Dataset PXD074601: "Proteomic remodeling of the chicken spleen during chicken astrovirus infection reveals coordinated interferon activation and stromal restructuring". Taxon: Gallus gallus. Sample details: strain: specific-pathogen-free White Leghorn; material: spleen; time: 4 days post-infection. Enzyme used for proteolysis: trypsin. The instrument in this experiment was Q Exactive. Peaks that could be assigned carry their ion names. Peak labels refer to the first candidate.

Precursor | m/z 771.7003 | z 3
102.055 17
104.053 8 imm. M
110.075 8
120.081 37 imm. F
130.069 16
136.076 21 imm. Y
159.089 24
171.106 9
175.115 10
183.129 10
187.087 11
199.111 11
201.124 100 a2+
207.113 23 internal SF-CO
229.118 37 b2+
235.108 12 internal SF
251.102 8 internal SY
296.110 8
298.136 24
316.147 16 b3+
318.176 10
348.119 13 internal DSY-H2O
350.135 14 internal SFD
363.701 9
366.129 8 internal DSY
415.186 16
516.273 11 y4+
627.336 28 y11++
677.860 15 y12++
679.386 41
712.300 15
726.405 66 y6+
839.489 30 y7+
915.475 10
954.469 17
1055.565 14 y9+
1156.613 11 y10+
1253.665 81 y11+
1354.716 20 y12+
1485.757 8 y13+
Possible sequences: {"DLSFDSYMTPTTDLPLGHFR": "secure, 99%"}
Modifications: none
Elemental formula: C104H153N25O33S
Monoisotopic mass: 2312.0783 Da
Stretches of unproven order: D1-L2, F4-Y7, T12-D13, P15-L16, G17-R20